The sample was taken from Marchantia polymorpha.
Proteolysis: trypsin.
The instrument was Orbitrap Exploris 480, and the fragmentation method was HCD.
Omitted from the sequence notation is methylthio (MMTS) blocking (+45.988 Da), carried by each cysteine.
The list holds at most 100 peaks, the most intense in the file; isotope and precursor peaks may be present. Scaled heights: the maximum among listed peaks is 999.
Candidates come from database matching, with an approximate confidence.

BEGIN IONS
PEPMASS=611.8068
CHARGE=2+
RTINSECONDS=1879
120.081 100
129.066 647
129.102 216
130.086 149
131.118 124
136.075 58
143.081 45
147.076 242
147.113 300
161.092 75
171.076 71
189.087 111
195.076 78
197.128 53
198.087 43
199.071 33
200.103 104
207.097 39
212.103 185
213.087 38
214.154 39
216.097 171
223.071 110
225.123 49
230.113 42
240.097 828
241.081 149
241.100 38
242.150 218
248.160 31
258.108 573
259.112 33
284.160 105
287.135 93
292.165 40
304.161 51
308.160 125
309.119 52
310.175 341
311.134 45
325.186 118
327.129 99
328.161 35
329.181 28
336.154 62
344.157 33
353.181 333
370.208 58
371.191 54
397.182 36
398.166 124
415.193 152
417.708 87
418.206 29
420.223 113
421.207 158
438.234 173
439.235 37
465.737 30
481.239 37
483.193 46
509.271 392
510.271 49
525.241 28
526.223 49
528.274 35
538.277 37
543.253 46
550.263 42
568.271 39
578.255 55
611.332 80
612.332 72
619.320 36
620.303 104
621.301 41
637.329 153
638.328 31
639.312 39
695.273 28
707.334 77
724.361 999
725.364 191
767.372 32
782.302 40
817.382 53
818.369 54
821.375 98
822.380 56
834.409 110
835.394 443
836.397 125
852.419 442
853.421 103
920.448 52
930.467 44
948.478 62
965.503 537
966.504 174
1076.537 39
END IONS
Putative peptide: EQLQSQAQYK (almost certain, 99%)
Mods: none
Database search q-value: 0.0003
Taxon: Marchantia polymorpha
Measured neutral mass: 1221.599 Da
Residues whose order the peaks leave open: E1-Q2
Peak labels: y6 (724.36); b2-H2O (240.10); b2 (258.11); y8 (965.50); y7-NH3 (835.39); y7 (852.42); y4 (509.27); y2 (310.18); b3-H2O (353.18); y1 (147.11); internal-QL (242.15); y1-H2O (129.10); y6 M+1 (725.36); y8 M+1 (966.50); y3 (438.23); internal-QS (216.10); y3-NH3 (421.21); y5 (637.33); internal-QSQA (415.19); y1-NH3 (130.09); b2-NH3 (241.08); y7-NH3 M+1 (836.40); y3-H2O (420.22); y7-H2O (834.41); y5-NH3 (620.30); internal-QA (200.10); y7 M+1 (853.42); internal-SQA (287.14); y7-H2O++ (417.71); y6-NH3 (707.33); y8-NH3 (948.48); internal-QLQ (370.21); imm(Y) (136.08); b3 (371.19); y4 M+1 (510.27); internal-QS-H2O (198.09); a2 (230.11); y5-NH3 M+1 (621.30); y2-H2O (292.17); y9-NH3 (1076.54); internal-QL-CO (214.15); b5-H2O (568.27); b2-H2O M+1 (241.10); y9-H2O++ (538.28); y3 M+1 (439.24); b4-H2O (481.24); internal-QAQ (328.16); b2 M+1 (259.11); internal-QSQ (344.16); b7-H2O (767.37); y5 M+1 (638.33); y7-H2O++ M+1 (418.21); internal-LQS (329.18)